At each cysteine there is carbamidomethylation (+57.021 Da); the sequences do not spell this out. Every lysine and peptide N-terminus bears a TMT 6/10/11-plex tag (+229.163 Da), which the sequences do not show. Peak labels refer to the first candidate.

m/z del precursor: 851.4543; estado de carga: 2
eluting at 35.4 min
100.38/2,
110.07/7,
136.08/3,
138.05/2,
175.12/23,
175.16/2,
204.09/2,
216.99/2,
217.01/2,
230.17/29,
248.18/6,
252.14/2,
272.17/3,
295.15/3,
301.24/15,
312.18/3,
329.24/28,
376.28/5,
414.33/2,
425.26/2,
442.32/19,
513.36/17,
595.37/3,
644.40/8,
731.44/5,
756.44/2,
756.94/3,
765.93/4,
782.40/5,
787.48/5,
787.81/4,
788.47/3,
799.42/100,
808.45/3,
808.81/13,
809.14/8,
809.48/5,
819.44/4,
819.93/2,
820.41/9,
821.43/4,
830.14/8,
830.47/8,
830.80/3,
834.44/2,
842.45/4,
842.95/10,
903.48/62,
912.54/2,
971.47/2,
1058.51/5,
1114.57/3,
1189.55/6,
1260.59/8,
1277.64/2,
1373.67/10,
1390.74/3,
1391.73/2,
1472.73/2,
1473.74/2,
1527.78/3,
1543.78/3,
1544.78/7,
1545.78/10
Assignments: y1 175.12, y2 312.18, y3 425.26, y6 799.42, y8 971.47, y9 1058.51, y10 1189.55, y11 1260.59, y12 1373.67, b1 329.24, b2 442.32, b3 513.36, b4 644.40, b5 731.44, b6 788.47, b7 903.48, b9 1114.57, b10 1277.64, b11 1390.74, b12 1527.78, y2-NH3 295.15, y6-NH3 782.40, a1 301.24, a2 414.33, p-H2O++ 842.45, p-NH3++ 842.95, imm(H) 110.07, imm(Y) 136.08, tag ion 230.17
Top candidate: VLAMSGDPNYLHR
Confidence in the match: confident
Modifications: only the fixed ones
Calculated monoisotopic mass: 1700.8871 Da
Precursor mass error: +4.1 ppm
Backbone bonds with an ion: 11 of 12
Neutral mass: 1700.894 Da

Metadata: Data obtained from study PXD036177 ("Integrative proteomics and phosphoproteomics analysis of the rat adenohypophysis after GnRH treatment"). Sample organism: Rattus norvegicus. Recorded for this sample: material: adenohypophysis; multiplexed conditions: negative control and GnRH (gonadorelin) treated. Enzymatic digestion was performed using trypsin. Measured on Q Exactive HF (HCD).